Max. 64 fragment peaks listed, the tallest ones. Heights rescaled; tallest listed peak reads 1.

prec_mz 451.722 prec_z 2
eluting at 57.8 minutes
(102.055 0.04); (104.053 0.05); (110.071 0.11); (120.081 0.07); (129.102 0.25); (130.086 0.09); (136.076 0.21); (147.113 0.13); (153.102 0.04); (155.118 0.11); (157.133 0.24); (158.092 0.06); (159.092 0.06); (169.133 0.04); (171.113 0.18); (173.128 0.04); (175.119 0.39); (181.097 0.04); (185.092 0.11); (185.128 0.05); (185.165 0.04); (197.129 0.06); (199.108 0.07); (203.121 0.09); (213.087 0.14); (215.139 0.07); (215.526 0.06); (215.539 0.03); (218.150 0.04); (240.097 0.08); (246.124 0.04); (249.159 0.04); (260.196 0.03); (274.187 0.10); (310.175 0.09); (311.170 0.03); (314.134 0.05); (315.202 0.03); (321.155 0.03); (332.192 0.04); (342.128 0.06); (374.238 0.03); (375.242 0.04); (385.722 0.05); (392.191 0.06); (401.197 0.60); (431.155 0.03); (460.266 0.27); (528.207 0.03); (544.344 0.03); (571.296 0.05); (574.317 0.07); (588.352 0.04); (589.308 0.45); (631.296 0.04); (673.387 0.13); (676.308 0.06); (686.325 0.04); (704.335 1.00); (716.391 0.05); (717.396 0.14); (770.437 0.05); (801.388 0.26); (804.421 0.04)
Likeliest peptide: TPDEWVR 99%
Molecular formula: C40H59N11O13
Calculated mass: 901.4294 Da
Backbone bonds with an ion: 6 of 6
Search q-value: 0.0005
Precursor neutral mass: 901.429 Da
Order taken from the database: none
Assigned peaks: 175.119 (y(1)+), 274.187 (y(2)+), 460.266 (y(3)+), 589.308 (y(4)+), 704.335 (y(5)+), 801.388 (y(6)+), 401.197 (y(6)++), 199.108 (b(2)+), 314.134 (b(3)+), 158.092 (y(1)-NH3+), 571.296 (y(4)-H2O+), 686.325 (y(5)-H2O+), 392.191 (y(6)-H2O++), 181.097 (b(2)-H2O+), 171.113 (a(2)+), 185.092 (int(PD-CO)), 213.087 (int(PD)), 342.128 (int(PDE)), 431.155 (int(DEW)), 528.207 (int(PDEW)), 102.055 (immonium E), 159.092 (immonium W)

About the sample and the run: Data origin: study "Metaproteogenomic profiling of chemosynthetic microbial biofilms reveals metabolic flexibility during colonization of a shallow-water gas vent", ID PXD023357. Conditions of this sample: organism: microbial mat metagenome (Epsilon- and Gammaproteobacteria); material: filamentous microbial biofilm; setting: shallow-water marine gas vent, about 3 m depth; extract: total protein, Laemmli buffer and urea, in-gel trypsin digest; method: label-free nanoLC-MS/MS, C18, Q Exactive HF, data-dependent acquisition. Proteins were subjected to digestion with trypsin.